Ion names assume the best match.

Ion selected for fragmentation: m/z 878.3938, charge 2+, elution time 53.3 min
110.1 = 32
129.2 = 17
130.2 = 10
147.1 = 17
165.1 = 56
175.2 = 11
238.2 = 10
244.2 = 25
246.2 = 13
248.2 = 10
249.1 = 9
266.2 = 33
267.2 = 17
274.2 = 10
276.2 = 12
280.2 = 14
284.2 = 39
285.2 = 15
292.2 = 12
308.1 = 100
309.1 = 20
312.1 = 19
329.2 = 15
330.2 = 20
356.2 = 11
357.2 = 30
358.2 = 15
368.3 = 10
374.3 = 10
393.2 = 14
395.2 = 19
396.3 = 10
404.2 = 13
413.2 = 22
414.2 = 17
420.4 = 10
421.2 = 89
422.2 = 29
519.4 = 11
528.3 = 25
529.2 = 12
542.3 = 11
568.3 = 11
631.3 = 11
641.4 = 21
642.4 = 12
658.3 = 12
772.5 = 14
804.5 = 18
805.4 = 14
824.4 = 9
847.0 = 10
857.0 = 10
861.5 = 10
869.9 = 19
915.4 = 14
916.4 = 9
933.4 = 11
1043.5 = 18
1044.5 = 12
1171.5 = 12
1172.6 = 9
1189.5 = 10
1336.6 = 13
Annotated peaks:
147.1: y1
284.2: y2
413.2: y3
528.3: y4
641.4: y5
804.5: y6
308.1: b2
421.2: b3
568.3: b4
824.4: b6
129.2: y1-H2O
266.2: y2-H2O
395.2: y3-H2O
915.4: y7-NH3
1043.5: y8-NH3
280.2: a2
393.2: a3
110.1: imm. H
422.2: b3 M+1
642.4: y5 M+1
916.4: y7-NH3 M+1
1044.5: y8-NH3 M+1
Proposed peptide: M[+15.9949]C[+57.0215]IFQQQYLDEHK
Match confidence: near certain
Modifications: oxidation on M1 and carbamidomethylation on C2; Chemical formula: C76H114N20O24S2; Matched intensity: 49%; Neutral mass: 1754.773 Da

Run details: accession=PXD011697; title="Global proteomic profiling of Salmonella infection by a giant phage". Sample details: organism: Salmonella enterica serovar Typhimurium; material: cells; medium: M9CA medium with glucose. The proteins had been digested by trypsin. The instrument in this experiment was Orbitrap Fusion Lumos. Expect fragment mass errors of up to 0.5 m/z.